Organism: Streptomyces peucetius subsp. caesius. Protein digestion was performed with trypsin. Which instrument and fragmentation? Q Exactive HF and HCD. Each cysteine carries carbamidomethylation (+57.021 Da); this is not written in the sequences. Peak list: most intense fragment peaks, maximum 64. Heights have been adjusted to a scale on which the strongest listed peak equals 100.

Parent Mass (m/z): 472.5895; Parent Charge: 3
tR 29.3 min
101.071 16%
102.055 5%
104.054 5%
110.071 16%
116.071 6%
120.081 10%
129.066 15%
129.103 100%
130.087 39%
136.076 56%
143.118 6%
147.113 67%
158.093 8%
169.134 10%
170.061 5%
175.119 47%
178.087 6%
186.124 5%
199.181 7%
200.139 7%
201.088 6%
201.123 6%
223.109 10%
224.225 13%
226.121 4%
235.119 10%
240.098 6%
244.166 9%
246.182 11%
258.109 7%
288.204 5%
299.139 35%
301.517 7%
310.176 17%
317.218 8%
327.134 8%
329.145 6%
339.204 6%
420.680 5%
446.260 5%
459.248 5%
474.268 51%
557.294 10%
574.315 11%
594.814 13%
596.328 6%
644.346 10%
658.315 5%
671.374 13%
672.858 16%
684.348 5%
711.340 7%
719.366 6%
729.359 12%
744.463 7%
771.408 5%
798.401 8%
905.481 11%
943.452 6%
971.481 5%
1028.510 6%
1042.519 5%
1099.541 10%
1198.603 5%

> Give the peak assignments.
a2 (101.071), imm E (102.055), b2 (129.066), y1-H2O (129.103), y1-NH3 (130.087), y1 (147.113), a3 (200.139), y2 (246.182), y3 (317.218), int(QEA) (329.145), y4 (446.260), y8 2+ (459.248), y5-NH3 (557.294), y5 (574.315), y10 2+ (594.814), y11 2+ (644.346), y12 2+ (672.858), b7-H2O (711.340), b7 (729.359), b10 (1099.541)

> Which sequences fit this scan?
AGVDRETIQEAVK, probability 99%

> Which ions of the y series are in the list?
y1, y2, y3, y4, y5, y8, y10, y11 and y12.

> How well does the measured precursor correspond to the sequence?
With a calculated m/z of 472.5878, the error comes to +3.6 ppm.

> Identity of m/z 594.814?
Peak m/z 594.814 -> y10 2+: the last 10 residues (DRETIQEAVK), charge 2+.

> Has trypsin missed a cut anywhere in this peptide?
1, located after R5.